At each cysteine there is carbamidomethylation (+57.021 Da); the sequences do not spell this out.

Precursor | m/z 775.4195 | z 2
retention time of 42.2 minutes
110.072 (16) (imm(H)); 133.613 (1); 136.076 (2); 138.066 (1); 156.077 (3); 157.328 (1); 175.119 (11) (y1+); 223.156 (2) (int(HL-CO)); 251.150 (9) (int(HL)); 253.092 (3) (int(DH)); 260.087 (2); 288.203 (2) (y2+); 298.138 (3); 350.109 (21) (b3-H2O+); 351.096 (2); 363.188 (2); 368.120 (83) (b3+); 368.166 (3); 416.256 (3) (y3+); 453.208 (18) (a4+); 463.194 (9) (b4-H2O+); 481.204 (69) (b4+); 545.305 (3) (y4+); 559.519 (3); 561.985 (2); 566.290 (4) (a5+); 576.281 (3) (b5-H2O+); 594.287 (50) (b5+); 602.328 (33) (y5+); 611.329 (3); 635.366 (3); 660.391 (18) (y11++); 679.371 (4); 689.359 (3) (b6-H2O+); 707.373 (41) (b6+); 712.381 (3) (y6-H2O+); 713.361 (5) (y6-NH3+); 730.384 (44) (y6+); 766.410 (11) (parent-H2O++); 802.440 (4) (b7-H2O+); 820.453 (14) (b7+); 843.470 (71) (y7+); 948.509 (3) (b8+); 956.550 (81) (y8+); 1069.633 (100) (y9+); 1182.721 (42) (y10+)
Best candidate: DDHLLLLQGEQLR [0.99]
PTMs: none; Monoisotopic mass: 1548.8260 Da; Precursor error: -1.0 ppm; Order taken from the database: none

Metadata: The sample was taken from Homo sapiens. How were the ions fragmented? By HCD.